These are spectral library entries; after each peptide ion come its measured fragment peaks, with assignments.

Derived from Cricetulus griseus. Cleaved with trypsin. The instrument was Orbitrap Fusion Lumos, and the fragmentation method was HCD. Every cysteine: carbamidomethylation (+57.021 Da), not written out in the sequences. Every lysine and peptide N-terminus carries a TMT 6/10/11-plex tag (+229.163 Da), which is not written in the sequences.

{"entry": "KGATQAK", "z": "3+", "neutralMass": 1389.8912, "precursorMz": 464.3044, "peakList": [[618.8940, 999], [230.1703, 728, "whole tag"], [617.8908, 594], [617.3911, 483], [616.8906, 460], [1082.6605, 460], [447.3129, 292, "y2"], [804.4780, 290, "y6"], [1078.6473, 273], [1074.6472, 248], [472.8000, 241, "b5 2+"], [376.2764, 222, "y1"], [344.2502, 218], [581.3719, 185], [458.8026, 165], [1080.6659, 158], [394.7734, 150], [676.4196, 148, "y4"], [517.3249, 142], [280.2205, 134], [1076.6519, 132], [575.3717, 130, "y3"], [178.2622, 130], [408.7712, 119, "b4 2+"], [358.2476, 112, "b3 2+"], [248.1810, 111], [609.8848, 95], [322.7290, 77, "b2 2+"], [1007.6161, 76], [508.3197, 74, "b6 2+"], [1064.6427, 70], [944.5934, 68, "b5"], [608.8804, 67], [458.3008, 67, "p-H2O 3+"], [361.0269, 66], [188.1597, 65], [433.3097, 62], [587.4287, 62, "b1"], [308.7314, 62], [558.3455, 60, "y3-NH3"], [715.4872, 59, "b3"], [173.1496, 58], [294.2180, 58, "b1 2+"], [458.6294, 56, "p-NH3 3+"], [861.5107, 55], [222.1571, 54], [596.8809, 53], [186.1530, 52], [816.5355, 51, "b4"], [429.3026, 51, "y2-H2O"], [747.4561, 51, "y5"], [417.2842, 50], [608.3802, 50], [494.3214, 49], [786.4677, 48, "y6-H2O"], [247.1969, 46], [790.4741, 45], [175.1564, 45], [449.6293, 44], [175.1190, 42], [155.1261, 40], [1015.6289, 40, "b6"], [1003.6088, 40], [687.4925, 38, "a3"]]}
Reliability: 0.99

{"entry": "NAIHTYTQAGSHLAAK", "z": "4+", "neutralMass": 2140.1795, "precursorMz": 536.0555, "peakList": [[518.3521, 999, "y3"], [528.3365, 759, "b3"], [415.2516, 500, "b2"], [447.3144, 469, "y2"], [631.4363, 422, "y4"], [376.2773, 275, "y1"], [333.2017, 223, "b4 2+"], [383.7257, 211, "b5 2+"], [374.7206, 185, "b5-H2O 2+"], [506.7770, 176, "b7-H2O 2+"], [230.1710, 145, "whole tag"], [570.8062, 144, "b8-H2O 2+"], [678.3512, 143, "b11-H2O 2+"], [665.3961, 130, "b4"], [500.3418, 126, "a3"], [579.8116, 122, "b8 2+"], [442.2546, 108], [615.3300, 100, "b9 2+"], [387.2571, 97, "a2"], [344.2148, 92, "b1"], [643.8408, 92, "b10 2+"], [237.1241, 89, "internal TY-CO"], [669.3464, 84], [515.7833, 80, "b7 2+"], [360.7232, 79], [456.2520, 75, "b6-H2O 2+"], [634.8354, 71, "b10-H2O 2+"], [465.2572, 69, "b6 2+"], [768.4961, 64, "y5"], [361.7129, 63], [488.9252, 62], [766.4440, 61, "b5"], [606.3250, 58, "b9-H2O 2+"], [912.5508, 56, "y7"], [497.7716, 50], [524.2955, 49], [230.1143, 49, "internal TQ"], [606.8515, 48, "y10 2+"], [494.9290, 48], [687.3570, 45, "b11 2+"], [197.1039, 44], [983.5876, 43, "y8"], [515.2902, 42], [265.1192, 42, "internal TY"], [223.1561, 41, "internal IH-CO"], [384.7519, 41, "y5 2+"], [319.2039, 41], [251.1511, 40, "internal IH"], [561.8013, 38], [369.7286, 35], [451.2597, 35], [492.2982, 34, "y8 2+"], [239.1147, 33, "internal HT"], [136.0760, 33, "Imm-Y"], [637.4009, 33, "a4"], [929.5089, 32, "b6"], [673.3591, 31], [179.0933, 30], [547.8151, 29, "y9-NH3 2+"], [664.3541, 27], [482.9216, 27], [556.8090, 27], [565.8146, 26], [688.3821, 26, "y11 2+"]]}
Reliability: 0.90

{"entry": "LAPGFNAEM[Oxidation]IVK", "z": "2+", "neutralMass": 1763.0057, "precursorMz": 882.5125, "peakList": [[230.1704, 999, "whole tag"], [671.3900, 601], [343.2550, 457, "b1"], [248.1810, 402], [414.2915, 353, "b2"], [376.2765, 308, "y1"], [178.2617, 305], [315.2598, 226, "a1"], [500.3219, 208], [1286.7316, 205, "y10-CH4SO"], [850.5120, 162, "p-CH4SO 2+"], [614.3686, 156], [475.3447, 152, "y2"], [671.4657, 116, "y4-CH4SO"], [657.3922, 110], [648.8793, 101], [386.2972, 100, "a2"], [1029.5580, 97, "b8"], [1341.7725, 94], [183.1493, 83], [175.1191, 80], [600.3712, 78], [800.5094, 74, "y5-CH4SO"], [727.9318, 71], [999.6358, 68], [173.1497, 67], [1112.5945, 67, "b9-CH4SO"], [211.1443, 65], [713.9346, 64], [985.5870, 63, "y7-CH4SO"], [548.8484, 61], [457.8134, 61], [120.0809, 59, "Imm-F"], [687.4392, 59], [588.4290, 59, "y3"], [616.2729, 55, "internal PGFNAE"], [829.4790, 55, "b6"], [186.1531, 53], [871.5457, 51, "y6-CH4SO"], [1357.7689, 50, "y11-CH4SO"], [942.6141, 50], [568.3663, 48, "b4"], [699.3103, 48], [188.1597, 47], [1225.6779, 44, "b10-CH4SO"], [1189.6774, 43, "y9-CH4SO"], [587.4287, 42], [1171.6653, 41], [900.5146, 40, "b7"], [705.4209, 40], [1545.8997, 40], [301.2439, 40], [1542.8904, 40], [136.0758, 39], [416.1931, 38, "internal PGFN"], [471.8111, 38], [273.2129, 37], [342.2713, 37], [822.4813, 37], [138.0551, 36], [1544.8976, 36], [329.2390, 36], [487.2313, 35, "internal PGFNA"], [175.1565, 34]]}
Reliability: 0.99

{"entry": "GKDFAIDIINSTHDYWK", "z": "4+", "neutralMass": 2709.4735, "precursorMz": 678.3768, "peakList": [[603.3506, 999, "b7 2+"], [376.2765, 466, "y1"], [230.1703, 359, "whole tag"], [659.8930, 356, "b8 2+"], [840.4457, 305, "y4"], [725.4189, 304, "y3"], [570.3806, 284], [562.3558, 268, "y2"], [1057.5239, 244], [380.2427, 238, "b3 2+"], [178.2603, 229], [787.4671, 213], [159.0917, 208, "Imm-W"], [569.3776, 176], [786.4648, 168], [120.0808, 157, "Imm-F"], [773.9576, 156, "b10 2+ M+1"], [716.9365, 141, "b9 2+ M+1"], [489.2954, 139, "b5 2+"], [663.0297, 139], [829.4127, 139], [489.3607, 122], [253.0934, 121, "internal HD"], [716.4348, 97, "b9 2+"], [828.4098, 94], [557.3867, 90], [868.5345, 89], [773.4562, 84, "b10 2+"], [1056.5201, 84], [977.5048, 83, "y5"], [248.1810, 79], [785.4612, 79], [681.3409, 78], [175.1190, 78], [928.4808, 76], [546.3384, 73, "b6 2+ M+1"], [582.3046, 69], [489.2563, 67, "y5 2+"], [690.3683, 65], [545.8372, 65, "b6 2+"], [560.3976, 59], [1205.6935, 59, "b7"], [689.8670, 58], [444.2656, 53], [793.4113, 50], [807.9668, 50, "b11-H2O 2+"], [343.2548, 48], [453.7768, 46, "b4 2+"], [858.9917, 46], [229.1184, 45, "internal ID"], [739.5033, 45], [792.3954, 44], [329.2392, 43], [136.0758, 42, "Imm-Y"], [817.4734, 40], [927.4774, 39], [475.3447, 39], [694.3436, 39], [746.9113, 38], [183.1492, 38], [602.8489, 38], [602.4444, 38], [799.4375, 37], [475.2978, 36]]}
Reliability: 0.99

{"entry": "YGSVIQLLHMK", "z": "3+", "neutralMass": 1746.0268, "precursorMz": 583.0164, "peakList": [[636.3553, 999, "b4"], [507.3161, 868, "y2"], [230.1701, 693, "whole tag"], [877.4977, 673, "b6"], [376.2761, 617, "y1"], [644.3747, 599, "y3"], [749.4388, 536, "b5"], [823.4459, 500], [322.6913, 349, "y3 2+"], [537.2872, 318, "b3"], [178.2641, 272], [178.2574, 242], [433.2968, 233], [343.2547, 218], [990.5807, 213, "b7"], [315.2594, 197], [608.3605, 195, "a4"], [757.4584, 157, "y4"], [175.1188, 145], [644.4165, 130], [242.1501, 96, "internal IQ"], [814.5226, 88], [1008.5661, 88], [1010.5772, 85], [120.0808, 84], [849.5032, 83, "a6"], [870.5422, 78, "y5"], [721.4446, 77, "a5"], [1103.6664, 74, "b8"], [618.3434, 69, "b4-H2O"], [193.1082, 69], [531.3340, 64], [766.4664, 62], [450.2540, 60, "b2"], [375.2242, 58], [269.1067, 58, "internal HM"], [251.1503, 55, "internal LH"], [393.2333, 55, "b1"], [546.3820, 55], [773.4744, 48], [758.5058, 47], [214.1548, 46, "internal IQ-CO"], [248.1808, 45], [686.4432, 44], [886.5648, 42], [962.5894, 41, "a7"], [806.4188, 41], [539.3752, 40], [223.1553, 39, "internal LH-CO"], [305.1612, 39], [197.1280, 38], [451.9287, 38], [1007.5640, 37], [229.1667, 37], [188.1598, 36], [661.4302, 36], [519.2742, 35, "b3-H2O"], [885.5576, 34], [408.2648, 33], [945.5616, 32], [234.1238, 32], [844.5122, 31], [361.7160, 30], [748.4432, 30]]}
Reliability: 0.99

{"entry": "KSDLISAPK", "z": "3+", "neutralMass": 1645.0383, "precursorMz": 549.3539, "peakList": [[395.2477, 999, "b3 2+"], [230.1704, 609, "whole tag"], [473.3287, 570, "y2"], [248.1810, 445], [376.2767, 353, "y1"], [631.3984, 239, "y4"], [505.3195, 215], [451.7895, 207, "b4 2+"], [541.2999, 179], [746.4662, 160], [789.4881, 143, "b3"], [618.4031, 140], [508.3323, 134, "b5 2+"], [745.4634, 128], [551.8483, 126, "b6 2+"], [744.9653, 115], [178.2601, 115], [494.3349, 108], [542.8430, 105, "b6-H2O 2+"], [611.3463, 102], [540.9654, 100], [544.3669, 96, "y3"], [902.5718, 73, "b4"], [175.1191, 72], [237.1682, 71, "y2 2+"], [744.4769, 71, "y5"], [857.5667, 66, "y6"], [359.2553, 66], [351.7320, 66], [701.8566, 61], [663.3631, 57], [635.3699, 57], [319.2103, 54], [582.9823, 52], [620.6783, 50], [136.0758, 49], [611.0108, 48], [487.3090, 46], [529.8261, 46], [587.3665, 45, "b7 2+"], [632.3625, 44], [416.2524, 44], [280.2207, 43], [701.3548, 43], [173.1497, 41], [825.4427, 41], [1102.6874, 41, "b6"], [644.3337, 41], [1015.6569, 40, "b5"], [588.2787, 40], [634.3706, 40], [437.7918, 39], [1173.7249, 38, "b7"], [1337.8054, 38], [747.4599, 36], [274.1877, 35], [578.3615, 34, "b7-H2O 2+"], [529.3251, 34], [755.4617, 33], [188.1599, 33], [186.1531, 33], [850.5151, 33], [1145.7301, 33, "a7"], [429.2661, 32]]}
Reliability: 0.99